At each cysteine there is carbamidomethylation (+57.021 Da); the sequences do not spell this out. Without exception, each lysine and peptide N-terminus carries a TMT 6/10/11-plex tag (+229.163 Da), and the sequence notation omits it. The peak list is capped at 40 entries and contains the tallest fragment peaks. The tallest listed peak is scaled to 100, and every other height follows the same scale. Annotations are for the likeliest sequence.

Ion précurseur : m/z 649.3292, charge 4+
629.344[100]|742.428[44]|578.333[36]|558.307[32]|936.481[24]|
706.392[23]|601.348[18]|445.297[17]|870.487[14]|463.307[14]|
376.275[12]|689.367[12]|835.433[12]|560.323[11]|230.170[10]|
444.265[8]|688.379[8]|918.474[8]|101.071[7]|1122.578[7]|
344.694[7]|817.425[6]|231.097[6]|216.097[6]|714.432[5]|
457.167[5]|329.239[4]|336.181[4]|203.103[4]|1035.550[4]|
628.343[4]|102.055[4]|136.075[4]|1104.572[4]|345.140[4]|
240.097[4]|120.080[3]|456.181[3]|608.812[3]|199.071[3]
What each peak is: [(376.275, "y1"), (463.307, "y2"), (578.333, "y3"), (706.392, "y4"), (835.433, "y5"), (936.481, "y6"), (1035.550, "y7"), (1122.578, "y8"), (329.239, "b1"), (444.265, "b2"), (558.307, "b3"), (629.344, "b4"), (742.428, "b5"), (870.487, "b6"), (445.297, "y2-H2O"), (560.323, "y3-H2O"), (688.379, "y4-H2O"), (689.367, "y4-NH3"), (344.694, "y4-H2O^2+"), (817.425, "y5-H2O"), (918.474, "y6-H2O"), (1104.572, "y8-H2O"), (601.348, "a4"), (714.432, "a5"), (203.103, "TE-CO internal"), (216.097, "QS internal"), (231.097, "TE internal"), (345.140, "SQE internal"), (101.071, "immonium Q"), (102.055, "immonium E"), (230.170, "whole tag")]
Putative peptide: VDNALQSGNSQESVTEQDSK - confident
Error: +0.1 ppm; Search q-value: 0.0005; Measured neutral mass: 2593.288 Da; Stretches of unproven order: S7-E12

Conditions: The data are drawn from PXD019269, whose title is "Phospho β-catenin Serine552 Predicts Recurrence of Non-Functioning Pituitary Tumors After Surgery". Sample: Homo sapiens. Sample conditions: material: pituitary tumour tissue; clinical group: non-functioning pituitary tumour; extract: TiO2 phosphopeptide enrichment; tmt channels: non-invasive/non-recurrent (126), invasive (127, 129), recurrent (130); fraction: bRPLC fraction 12. Protein digestion was performed with trypsin. Instrument: LTQ Orbitrap, HCD.